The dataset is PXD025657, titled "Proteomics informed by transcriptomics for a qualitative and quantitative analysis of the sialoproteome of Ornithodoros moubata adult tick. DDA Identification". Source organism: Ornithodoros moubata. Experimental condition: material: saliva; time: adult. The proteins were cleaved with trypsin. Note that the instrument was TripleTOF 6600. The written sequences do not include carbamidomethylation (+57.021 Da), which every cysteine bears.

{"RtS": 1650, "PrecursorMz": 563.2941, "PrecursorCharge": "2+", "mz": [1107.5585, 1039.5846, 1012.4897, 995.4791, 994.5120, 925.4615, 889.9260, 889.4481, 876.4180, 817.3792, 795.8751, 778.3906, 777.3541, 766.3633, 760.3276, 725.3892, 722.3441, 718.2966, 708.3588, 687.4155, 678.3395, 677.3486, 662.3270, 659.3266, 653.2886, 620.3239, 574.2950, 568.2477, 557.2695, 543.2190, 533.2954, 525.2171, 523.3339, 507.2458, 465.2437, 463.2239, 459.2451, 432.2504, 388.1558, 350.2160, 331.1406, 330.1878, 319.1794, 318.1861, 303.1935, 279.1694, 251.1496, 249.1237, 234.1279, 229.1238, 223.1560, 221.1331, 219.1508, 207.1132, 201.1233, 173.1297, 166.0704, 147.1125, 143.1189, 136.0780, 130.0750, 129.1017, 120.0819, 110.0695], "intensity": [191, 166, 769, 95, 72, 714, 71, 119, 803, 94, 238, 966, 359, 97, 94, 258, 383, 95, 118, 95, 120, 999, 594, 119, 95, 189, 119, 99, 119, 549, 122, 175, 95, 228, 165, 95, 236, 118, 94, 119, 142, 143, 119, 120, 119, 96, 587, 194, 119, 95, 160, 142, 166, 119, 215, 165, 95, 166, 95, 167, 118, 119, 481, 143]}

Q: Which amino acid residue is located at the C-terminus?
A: That is lysine (K).

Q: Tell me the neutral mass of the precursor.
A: M = (m/z − 1.00728) × 2 = 1124.574 Da.

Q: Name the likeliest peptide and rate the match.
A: ISFTGSTEVGK
Est. probability: 99%
Other possibilities: nothing close

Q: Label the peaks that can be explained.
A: 677.3486 y7+; 778.3906 y8+; 1012.4897 y10+; 925.4615 y9+; 120.0819 Imm-F; 201.1233 b2+; 620.3239 y6+; 147.1125 y1+; 173.1297 a2+; 330.1878 b3-H2O+; 533.2954 y5+; 129.1017 y1-H2O+; 659.3266 y7-H2O+; 432.2504 y4+; 995.4791 y10-NH3+

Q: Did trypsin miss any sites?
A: Missed cleavages: none.

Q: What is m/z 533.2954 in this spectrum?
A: Identity of m/z 533.2954: y5+ - the last 5 residues (TEVGK), charge 1+.

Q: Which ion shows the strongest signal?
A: It is y7+ at m/z 677.3486: the last 7 residues (GSTEVGK), charge 1+.